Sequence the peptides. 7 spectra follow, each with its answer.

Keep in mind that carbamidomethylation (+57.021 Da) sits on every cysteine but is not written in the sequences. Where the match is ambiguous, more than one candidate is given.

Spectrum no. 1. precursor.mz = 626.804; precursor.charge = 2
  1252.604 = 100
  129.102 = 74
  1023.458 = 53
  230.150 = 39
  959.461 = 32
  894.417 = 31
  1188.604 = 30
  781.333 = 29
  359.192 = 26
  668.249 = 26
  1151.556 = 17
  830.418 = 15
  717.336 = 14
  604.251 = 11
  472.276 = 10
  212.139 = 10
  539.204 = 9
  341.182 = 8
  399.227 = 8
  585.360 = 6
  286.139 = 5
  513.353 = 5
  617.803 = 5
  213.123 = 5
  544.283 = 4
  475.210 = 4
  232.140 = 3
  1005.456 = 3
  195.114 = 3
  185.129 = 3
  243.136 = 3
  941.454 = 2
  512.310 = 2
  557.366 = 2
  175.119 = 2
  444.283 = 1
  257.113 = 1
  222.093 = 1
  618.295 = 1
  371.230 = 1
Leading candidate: TKELLECM[+15.9949]GR
Match probability: 99%
PTMs: oxidation on M8
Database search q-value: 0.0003
Order not shown by the fragments: C7-M8
Peak annotations:
  1252.604 = 100 p
  129.102 = 74 ?
  1023.458 = 53 y8
  230.150 = 39 b2
  959.461 = 32 y8-CH4SO
  894.417 = 31 y7
  1188.604 = 30 ?
  781.333 = 29 y6
  359.192 = 26 b3
  668.249 = 26 y5
  1151.556 = 17 y9
  830.418 = 15 y7-CH4SO
  717.336 = 14 y6-CH4SO
  604.251 = 11 y5-CH4SO
  472.276 = 10 b4
  212.139 = 10 b2-H2O
  539.204 = 9 y4
  341.182 = 8 b3-H2O
  399.227 = 8 ?
  585.360 = 6 b5
  286.139 = 5 ?
  513.353 = 5 ?
  617.803 = 5 p-H2O++
  213.123 = 5 b2-NH3
  544.283 = 4 ?
  475.210 = 4 y4-CH4SO
  232.140 = 3 y2
  1005.456 = 3 y8-H2O
  195.114 = 3 ?
  185.129 = 3 ?
  243.136 = 3 int(EL)
  941.454 = 2 ?
  512.310 = 2 ?
  557.366 = 2 a5
  175.119 = 2 y1
  444.283 = 1 a4
  257.113 = 1 ?
  222.093 = 1 ?
  618.295 = 1 p-NH3++
  371.230 = 1 int(KEL)

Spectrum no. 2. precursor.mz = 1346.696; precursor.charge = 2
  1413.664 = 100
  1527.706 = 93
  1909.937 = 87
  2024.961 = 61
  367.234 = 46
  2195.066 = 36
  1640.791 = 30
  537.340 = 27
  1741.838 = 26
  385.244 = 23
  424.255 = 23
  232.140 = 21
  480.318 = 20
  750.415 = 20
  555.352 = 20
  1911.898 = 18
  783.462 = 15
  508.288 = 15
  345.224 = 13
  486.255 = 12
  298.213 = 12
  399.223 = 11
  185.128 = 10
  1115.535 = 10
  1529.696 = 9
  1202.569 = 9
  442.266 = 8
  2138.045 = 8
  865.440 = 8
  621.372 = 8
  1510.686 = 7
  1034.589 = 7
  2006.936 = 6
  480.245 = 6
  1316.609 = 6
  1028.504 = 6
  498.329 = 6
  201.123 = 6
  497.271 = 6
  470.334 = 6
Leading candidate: ALLSIGIDPATINPNSSYDELYIGR
Match probability: 99%
PTMs: none
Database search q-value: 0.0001
Order not shown by the fragments: A1-L2, P9-A10, G24-R25
Peak annotations:
  1413.664 = 100 y12
  1527.706 = 93 y13
  1909.937 = 87 y17
  2024.961 = 61 y18
  367.234 = 46 b4-H2O
  2195.066 = 36 y20
  1640.791 = 30 y14
  537.340 = 27 b6-H2O
  1741.838 = 26 y15
  385.244 = 23 b4
  424.255 = 23 ?
  232.140 = 21 y2
  480.318 = 20 b5-H2O
  750.415 = 20 y6
  555.352 = 20 b6
  1911.898 = 18 ?
  783.462 = 15 b8
  508.288 = 15 y4
  345.224 = 13 y3
  486.255 = 12 ?
  298.213 = 12 b3
  399.223 = 11 int(IGID)
  185.128 = 10 b2
  1115.535 = 10 y9
  1529.696 = 9 ?
  1202.569 = 9 y10
  442.266 = 8 ?
  2138.045 = 8 y19
  865.440 = 8 y7
  621.372 = 8 y5
  1510.686 = 7 y13-NH3
  1034.589 = 7 b11-H2O
  2006.936 = 6 y18-H2O
  480.245 = 6 ?
  1316.609 = 6 y11
  1028.504 = 6 y8
  498.329 = 6 b5
  201.123 = 6 int(LS)
  497.271 = 6 int(PATIN)
  470.334 = 6 a5

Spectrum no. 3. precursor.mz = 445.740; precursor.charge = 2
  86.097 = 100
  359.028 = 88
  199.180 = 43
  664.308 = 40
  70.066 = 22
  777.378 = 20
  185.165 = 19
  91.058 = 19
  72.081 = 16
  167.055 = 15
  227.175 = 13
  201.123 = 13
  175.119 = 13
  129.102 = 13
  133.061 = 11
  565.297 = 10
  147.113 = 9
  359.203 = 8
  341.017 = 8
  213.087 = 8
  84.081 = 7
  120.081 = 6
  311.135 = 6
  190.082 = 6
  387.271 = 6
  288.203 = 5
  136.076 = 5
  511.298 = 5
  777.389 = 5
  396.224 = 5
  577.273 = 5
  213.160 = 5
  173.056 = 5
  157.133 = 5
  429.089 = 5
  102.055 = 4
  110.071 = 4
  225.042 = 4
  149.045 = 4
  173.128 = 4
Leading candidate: LLSSMPSR
Match probability: 99%
PTMs: none
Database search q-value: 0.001
Order not shown by the fragments: S4-M5, P6-S7
Peak annotations:
  86.097 = 100 immonium L/I
  359.028 = 88 ?
  199.180 = 43 a2
  664.308 = 40 y6
  70.066 = 22 immonium P
  777.378 = 20 ?
  185.165 = 19 ?
  91.058 = 19 ?
  72.081 = 16 ?
  167.055 = 15 ?
  227.175 = 13 b2
  201.123 = 13 int(LS)
  175.119 = 13 y1
  129.102 = 13 ?
  133.061 = 11 ?
  565.297 = 10 ?
  147.113 = 9 ?
  359.203 = 8 y3
  341.017 = 8 ?
  213.087 = 8 ?
  84.081 = 7 ?
  120.081 = 6 ?
  311.135 = 6 ?
  190.082 = 6 ?
  387.271 = 6 ?
  288.203 = 5 ?
  136.076 = 5 ?
  511.298 = 5 ?
  777.389 = 5 y7
  396.224 = 5 ?
  577.273 = 5 y5
  213.160 = 5 ?
  173.056 = 5 ?
  157.133 = 5 ?
  429.089 = 5 ?
  102.055 = 4 ?
  110.071 = 4 ?
  225.042 = 4 ?
  149.045 = 4 ?
  173.128 = 4 int(LS-CO)

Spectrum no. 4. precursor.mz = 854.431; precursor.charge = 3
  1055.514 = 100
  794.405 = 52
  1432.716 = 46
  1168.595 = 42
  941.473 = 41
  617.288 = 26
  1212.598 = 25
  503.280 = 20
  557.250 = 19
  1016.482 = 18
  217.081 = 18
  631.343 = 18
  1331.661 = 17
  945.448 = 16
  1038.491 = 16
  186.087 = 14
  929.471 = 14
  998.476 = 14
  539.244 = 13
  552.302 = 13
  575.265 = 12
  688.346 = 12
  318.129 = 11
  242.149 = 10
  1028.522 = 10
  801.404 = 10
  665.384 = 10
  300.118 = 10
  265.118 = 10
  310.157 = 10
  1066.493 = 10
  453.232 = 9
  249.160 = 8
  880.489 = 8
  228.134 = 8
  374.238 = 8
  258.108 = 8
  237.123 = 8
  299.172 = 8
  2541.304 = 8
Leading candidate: TDTASVLQEAITYINFYQEQVK
Match probability: 99%
PTMs: none
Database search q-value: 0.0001
Order not shown by the fragments: T1-D2, A4-V6, Q8-E9, Q20-K22
Peak annotations:
  1055.514 = 100 y8
  794.405 = 52 y6
  1432.716 = 46 y11
  1168.595 = 42 y9
  941.473 = 41 y7
  617.288 = 26 ?
  1212.598 = 25 b12-H2O
  503.280 = 20 y4
  557.250 = 19 b6-H2O
  1016.482 = 18 b10
  217.081 = 18 b2
  631.343 = 18 y5
  1331.661 = 17 y10
  945.448 = 16 b9
  1038.491 = 16 y8-NH3
  186.087 = 14 ?
  929.471 = 14 ?
  998.476 = 14 b10-H2O
  539.244 = 13 ?
  552.302 = 13 ?
  575.265 = 12 b6
  688.346 = 12 b7
  318.129 = 11 b3
  242.149 = 10 int(LQ)
  1028.522 = 10 ?
  801.404 = 10 ?
  665.384 = 10 ?
  300.118 = 10 b3-H2O
  265.118 = 10 int(TY)
  310.157 = 10 ?
  1066.493 = 10 ?
  453.232 = 9 ?
  249.160 = 8 ?
  880.489 = 8 ?
  228.134 = 8 int(IN)
  374.238 = 8 y3
  258.108 = 8 int(QE)
  237.123 = 8 int(TY-CO)
  299.172 = 8 ?
  2541.304 = 8 ?

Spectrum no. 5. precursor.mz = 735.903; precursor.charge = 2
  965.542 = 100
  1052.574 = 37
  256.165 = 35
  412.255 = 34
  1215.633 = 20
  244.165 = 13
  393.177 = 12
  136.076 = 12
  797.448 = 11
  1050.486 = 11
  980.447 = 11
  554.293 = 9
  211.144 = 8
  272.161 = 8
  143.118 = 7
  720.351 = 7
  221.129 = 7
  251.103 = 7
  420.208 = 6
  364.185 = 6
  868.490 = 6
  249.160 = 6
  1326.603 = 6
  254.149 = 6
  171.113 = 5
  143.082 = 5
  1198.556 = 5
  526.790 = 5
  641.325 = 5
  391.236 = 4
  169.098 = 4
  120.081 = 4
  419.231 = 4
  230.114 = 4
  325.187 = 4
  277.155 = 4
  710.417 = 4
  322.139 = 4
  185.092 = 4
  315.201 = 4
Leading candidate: AAIYSPASANIPAPK
Match probability: 99%
PTMs: none
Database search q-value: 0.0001
Order not shown by the fragments: A9-I11, P14-K15
Peak annotations:
  965.542 = 100 y10
  1052.574 = 37 y11
  256.165 = 35 b3
  412.255 = 34 y4
  1215.633 = 20 y12
  244.165 = 13 y2
  393.177 = 12 ?
  136.076 = 12 immonium Y
  797.448 = 11 y8
  1050.486 = 11 ?
  980.447 = 11 ?
  554.293 = 9 int(PASANI)
  211.144 = 8 int(IP)
  272.161 = 8 ?
  143.118 = 7 ?
  720.351 = 7 ?
  221.129 = 7 ?
  251.103 = 7 int(YS)
  420.208 = 6 ?
  364.185 = 6 int(IYS)
  868.490 = 6 y9
  249.160 = 6 int(IY-CO)
  1326.603 = 6 ?
  254.149 = 6 ?
  171.113 = 5 ?
  143.082 = 5 b2
  1198.556 = 5 ?
  526.790 = 5 y11++
  641.325 = 5 ?
  391.236 = 4 a4
  169.098 = 4 int(PA)
  120.081 = 4 ?
  419.231 = 4 b4
  230.114 = 4 int(ASA)
  325.187 = 4 int(NIP)
  277.155 = 4 int(IY)
  710.417 = 4 y7
  322.139 = 4 ?
  185.092 = 4 int(SP)
  315.201 = 4 y3

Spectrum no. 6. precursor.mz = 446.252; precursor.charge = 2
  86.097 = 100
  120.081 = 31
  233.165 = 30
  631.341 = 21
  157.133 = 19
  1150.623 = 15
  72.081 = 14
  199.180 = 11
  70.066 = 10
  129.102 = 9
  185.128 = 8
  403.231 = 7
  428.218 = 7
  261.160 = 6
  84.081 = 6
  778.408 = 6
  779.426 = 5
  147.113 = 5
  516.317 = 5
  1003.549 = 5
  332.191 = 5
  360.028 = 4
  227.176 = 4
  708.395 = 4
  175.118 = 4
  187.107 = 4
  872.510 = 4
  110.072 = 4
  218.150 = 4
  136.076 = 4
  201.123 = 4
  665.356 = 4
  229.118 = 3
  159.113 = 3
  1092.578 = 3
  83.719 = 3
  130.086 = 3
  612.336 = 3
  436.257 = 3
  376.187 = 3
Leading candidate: LFDIANAK
Match probability: 99%
PTMs: none
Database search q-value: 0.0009
Order not shown by the fragments: none
Peak annotations:
  86.097 = 100 immonium L/I
  120.081 = 31 immonium F
  233.165 = 30 a2
  631.341 = 21 y6
  157.133 = 19 int(IA-CO)
  1150.623 = 15 ?
  72.081 = 14 ?
  199.180 = 11 ?
  70.066 = 10 ?
  129.102 = 9 y1-H2O
  185.128 = 8 int(IA)
  403.231 = 7 y4
  428.218 = 7 ?
  261.160 = 6 b2
  84.081 = 6 immonium K-NH3
  778.408 = 6 y7
  779.426 = 5 ?
  147.113 = 5 y1
  516.317 = 5 y5
  1003.549 = 5 ?
  332.191 = 5 y3
  360.028 = 4 ?
  227.176 = 4 ?
  708.395 = 4 ?
  175.118 = 4 ?
  187.107 = 4 ?
  872.510 = 4 ?
  110.072 = 4 ?
  218.150 = 4 y2
  136.076 = 4 ?
  201.123 = 4 y2-NH3
  665.356 = 4 ?
  229.118 = 3 int(DI)
  159.113 = 3 ?
  1092.578 = 3 ?
  83.719 = 3 ?
  130.086 = 3 y1-NH3
  612.336 = 3 ?
  436.257 = 3 ?
  376.187 = 3 b3

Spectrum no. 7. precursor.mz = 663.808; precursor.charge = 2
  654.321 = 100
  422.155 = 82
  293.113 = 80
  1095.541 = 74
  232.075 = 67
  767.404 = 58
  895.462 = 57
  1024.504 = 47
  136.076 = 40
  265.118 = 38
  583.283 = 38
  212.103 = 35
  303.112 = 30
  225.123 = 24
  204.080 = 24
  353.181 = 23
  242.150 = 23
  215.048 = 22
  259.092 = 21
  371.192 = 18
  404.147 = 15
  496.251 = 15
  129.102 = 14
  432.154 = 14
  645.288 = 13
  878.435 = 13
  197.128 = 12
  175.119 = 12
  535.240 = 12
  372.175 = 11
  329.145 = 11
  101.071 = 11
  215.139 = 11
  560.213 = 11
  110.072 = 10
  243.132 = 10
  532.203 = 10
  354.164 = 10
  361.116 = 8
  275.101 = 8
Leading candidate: ACAEQIASSFSR
Match probability: 99%
PTMs: only the fixed ones
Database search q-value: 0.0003
Organism: Arabidopsis thaliana
Order not shown by the fragments: A1-C2, S9-S11
Peak annotations:
  654.321 = 100 y6
  422.155 = 82 ?
  293.113 = 80 ?
  1095.541 = 74 y10
  232.075 = 67 b2
  767.404 = 58 y7
  895.462 = 57 y8
  1024.504 = 47 y9
  136.076 = 40 ?
  265.118 = 38 ?
  583.283 = 38 y5
  212.103 = 35 ?
  303.112 = 30 b3
  225.123 = 24 ?
  204.080 = 24 a2
  353.181 = 23 int(EQI-H2O)
  242.150 = 23 int(QI)
  215.048 = 22 ?
  259.092 = 21 ?
  371.192 = 18 int(EQI)
  404.147 = 15 ?
  496.251 = 15 y4
  129.102 = 14 ?
  432.154 = 14 b4
  645.288 = 13 ?
  878.435 = 13 y8-NH3
  197.128 = 12 ?
  175.119 = 12 y1
  535.240 = 12 ?
  372.175 = 11 ?
  329.145 = 11 int(AEQ)
  101.071 = 11 immonium Q
  215.139 = 11 ?
  560.213 = 11 b5
  110.072 = 10 ?
  243.132 = 10 ?
  532.203 = 10 ?
  354.164 = 10 ?
  361.116 = 8 int(CAE)
  275.101 = 8 ?

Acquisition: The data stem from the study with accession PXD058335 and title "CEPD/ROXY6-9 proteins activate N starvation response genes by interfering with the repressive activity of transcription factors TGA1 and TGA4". The material is from Arabidopsis thaliana. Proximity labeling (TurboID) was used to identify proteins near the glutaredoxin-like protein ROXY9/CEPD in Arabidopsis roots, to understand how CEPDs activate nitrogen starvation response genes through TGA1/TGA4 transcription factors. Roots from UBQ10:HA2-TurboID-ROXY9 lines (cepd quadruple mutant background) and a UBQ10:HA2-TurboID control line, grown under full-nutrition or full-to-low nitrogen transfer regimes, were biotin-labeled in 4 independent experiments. Protease for the digest: trypsin. Note that the instrument was Q Exactive HF. These are deconvoluted peaks, so an ion of higher charge, the precursor included, can appear at its 1+ m/z.